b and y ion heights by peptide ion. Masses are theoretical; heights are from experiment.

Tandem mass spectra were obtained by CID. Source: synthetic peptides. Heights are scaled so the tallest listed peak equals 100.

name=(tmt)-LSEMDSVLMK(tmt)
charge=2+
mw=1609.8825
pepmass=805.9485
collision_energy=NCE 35
|mz|Height %|annotation|
|---|---|---|
|343.254|48|b1|
|376.276|79|y1|
|430.286|29|b2|
|507.316|85|y2|
|526.788|1|y7 2+|
|559.329|82|b3|
|620.400|100|y3|
|634.825|2|y9 2+|
|690.369|46|b4|
|719.469|22|y4|
|892.428|30|b6|
|921.528|36|y6|
|991.497|47|b7|
|1052.568|48|y7|
|1104.581|58|b8|
|1181.611|17|y8|
|1235.621|34|b9|
|1268.643|68|y9|
$$$$

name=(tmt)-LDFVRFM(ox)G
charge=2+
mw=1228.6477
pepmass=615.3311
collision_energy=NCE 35
|mz|Height %|annotation|
|---|---|---|
|430.763|33|b5 2+|
|458.281|100|b2|
|772.381|67|y6|
|887.408|17|y7|
$$$$

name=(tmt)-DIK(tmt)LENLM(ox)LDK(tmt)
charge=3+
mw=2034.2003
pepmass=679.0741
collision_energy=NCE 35
|mz|Height %|annotation|
|---|---|---|
|376.276|67|y1|
|491.303|17|y2|
|529.337|50|b5 2+|
|586.358|67|b6 2+|
|604.387|33|y3|
|642.900|100|b7 2+|
|716.418|33|b8 2+|
|772.960|17|b9 2+|
|830.473|67|b10 2+|
|846.013|17|y10 2+|
$$$$

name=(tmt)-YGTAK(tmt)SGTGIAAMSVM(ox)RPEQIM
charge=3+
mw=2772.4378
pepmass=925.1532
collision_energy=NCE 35
|mz|Height %|annotation|
|---|---|---|
|533.818|9|b6 2+|
|612.853|18|b8 2+|
|617.296|9|y5|
|641.364|55|b9 2+|
|697.906|55|b10 2+|
|733.424|73|b11 2+|
|768.943|100|b12 2+|
|773.397|45|y6|
|834.463|36|b13 2+|
|854.415|91|y16 2+|
|877.979|36|b14 2+|
|897.931|27|y17 2+|
|927.513|9|b15 2+|
|1001.031|9|b16 2+|
|1079.082|27|b17 2+|
|1106.533|18|y9|
|1191.113|18|y21 2+|
|1192.129|18|b19 2+|
|1224.699|18|b8|
|1237.574|18|y10|
|1256.159|9|b20 2+|
|1308.611|45|y11|
|1379.648|18|y12|
$$$$

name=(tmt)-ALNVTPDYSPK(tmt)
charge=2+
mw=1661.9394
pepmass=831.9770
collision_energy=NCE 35
|mz|Height %|annotation|
|---|---|---|
|301.207|13|b1|
|376.276|13|y1|
|414.291|18|b2|
|473.328|77|y2|
|528.334|47|b3|
|560.361|16|y3|
|627.403|52|b4|
|723.424|100|y4|
|728.450|78|b5|
|838.451|5|y5|
|935.504|92|y6|
|940.530|90|b7|
|1036.551|49|y7|
|1103.593|16|b8|
|1135.620|14|y8|
|1190.625|34|b9|
|1249.663|18|y9|
|1287.678|1|b10|
|1362.747|10|y10|
$$$$